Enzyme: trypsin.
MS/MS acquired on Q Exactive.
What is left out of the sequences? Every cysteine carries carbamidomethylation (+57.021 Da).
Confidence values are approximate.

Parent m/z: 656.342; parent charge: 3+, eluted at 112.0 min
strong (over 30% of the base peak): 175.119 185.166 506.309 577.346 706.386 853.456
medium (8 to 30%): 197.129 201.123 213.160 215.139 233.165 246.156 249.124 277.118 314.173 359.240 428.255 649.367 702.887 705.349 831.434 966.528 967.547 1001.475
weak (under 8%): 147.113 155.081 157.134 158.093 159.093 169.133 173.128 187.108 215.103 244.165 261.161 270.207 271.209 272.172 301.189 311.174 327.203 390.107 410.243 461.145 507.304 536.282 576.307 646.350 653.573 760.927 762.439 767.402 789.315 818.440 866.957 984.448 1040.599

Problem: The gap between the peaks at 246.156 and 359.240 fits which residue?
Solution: The separation is 113.084, consistent with leucine or isoleucine (L/I) at residue mass 113.084.

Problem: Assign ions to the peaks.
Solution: y1-NH3 158.093 | y1 175.119 | a2 185.166 | int. TL-H2O 197.129 | b2 213.160 | int. TL 215.139 | int. LF-CO 233.165 | y2 246.156 | int. FE-CO 249.124 | int. LF 261.161 | int. FE 277.118 | b3 327.203 | y3 359.240 | int. CDN 390.107 | b4-H2O 410.243 | int. CDNA 461.145 | y4 506.309 | y5 577.346 | y6 706.386 | y7 853.456 | b9-NH3 984.448 | b9 1001.475

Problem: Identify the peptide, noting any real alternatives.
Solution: VINTLCDNALFEAFLAR
Confidence in the match: 99%

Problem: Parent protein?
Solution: General secretion pathway protein A (MXAN_5765, Q1D0C1), residues 236 to 252.